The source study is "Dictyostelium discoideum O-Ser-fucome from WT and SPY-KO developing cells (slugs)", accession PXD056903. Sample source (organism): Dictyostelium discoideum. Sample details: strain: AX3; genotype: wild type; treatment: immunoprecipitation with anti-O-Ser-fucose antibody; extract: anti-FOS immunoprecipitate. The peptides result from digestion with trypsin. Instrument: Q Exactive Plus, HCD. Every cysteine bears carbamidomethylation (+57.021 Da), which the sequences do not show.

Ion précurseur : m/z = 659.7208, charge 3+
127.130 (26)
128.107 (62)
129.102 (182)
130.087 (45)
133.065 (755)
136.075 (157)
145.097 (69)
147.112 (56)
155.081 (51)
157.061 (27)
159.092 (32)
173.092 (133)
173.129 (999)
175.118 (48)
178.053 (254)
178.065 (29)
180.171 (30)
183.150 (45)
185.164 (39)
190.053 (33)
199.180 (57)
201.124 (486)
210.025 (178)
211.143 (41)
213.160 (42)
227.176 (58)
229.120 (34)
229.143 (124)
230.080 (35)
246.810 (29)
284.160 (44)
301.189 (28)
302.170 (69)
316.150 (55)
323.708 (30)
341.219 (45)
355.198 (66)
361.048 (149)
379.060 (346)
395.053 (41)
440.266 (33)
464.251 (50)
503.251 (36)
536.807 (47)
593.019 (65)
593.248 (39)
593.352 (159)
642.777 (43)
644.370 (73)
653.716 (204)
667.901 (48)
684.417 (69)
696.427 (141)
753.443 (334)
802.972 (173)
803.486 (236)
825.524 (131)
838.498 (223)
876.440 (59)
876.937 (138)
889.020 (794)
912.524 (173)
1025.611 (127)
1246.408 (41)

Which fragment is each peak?
147.112 [y1]; 301.189 [y3]; 229.143 [y4++]; 684.417 [y6]; 912.524 [y8]; 1025.611 [y9]; 667.901 [y12++]; 696.427 [y13++]; 753.443 [y14++]; 802.972 [y15++]; 838.498 [y16++]; 889.020 [y17++]; 593.019 [y17+++]; 201.124 [b2]; 302.170 [b3]; 129.102 [y1-H2O]; 130.087 [y1-NH3]; 440.266 [y4-NH3]; 284.160 [b3-H2O]; 355.198 [b4-H2O]; 173.129 [a2]; 653.716 [precursor-H2O+++]; 145.097 [internal TA-CO]; 155.081 [internal GP]; 173.092 [internal TA]; 183.150 [internal PL-CO]; 185.164 [internal LV-CO]; 199.180 [internal IL-CO]; 211.143 [internal PL]; 213.160 [internal LV]; 227.176 [internal IL]; 229.120 [internal LD]

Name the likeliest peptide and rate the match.
TVTAVNGPLVILDNIRGPK
Estimated probability: 0.99